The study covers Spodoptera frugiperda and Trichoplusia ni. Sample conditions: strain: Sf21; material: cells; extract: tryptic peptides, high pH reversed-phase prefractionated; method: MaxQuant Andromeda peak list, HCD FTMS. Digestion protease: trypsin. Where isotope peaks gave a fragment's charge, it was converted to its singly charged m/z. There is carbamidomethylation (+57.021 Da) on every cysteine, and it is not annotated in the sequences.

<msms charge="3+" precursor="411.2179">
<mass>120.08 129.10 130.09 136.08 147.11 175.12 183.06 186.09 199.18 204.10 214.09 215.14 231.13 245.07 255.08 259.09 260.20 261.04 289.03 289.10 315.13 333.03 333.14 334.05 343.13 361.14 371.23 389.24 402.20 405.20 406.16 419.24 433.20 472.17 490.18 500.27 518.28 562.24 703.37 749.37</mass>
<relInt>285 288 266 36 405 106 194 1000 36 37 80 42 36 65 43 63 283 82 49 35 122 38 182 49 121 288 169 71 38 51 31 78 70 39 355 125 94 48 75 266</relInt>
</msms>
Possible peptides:
  KLEEVDEELK | 99%
Modified residues: none
Formula: C53H90N12O21
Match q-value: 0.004
Neutral mass: 1230.632 Da
Termini: one end was not made by the enzyme
Interpreted peaks: y1 at 147.11; y1-H2O at 129.10; y2 at 260.20; y1-NH3 at 130.09; b3 at 371.23; b4 at 500.27; y4 at 518.28; y3 at 389.24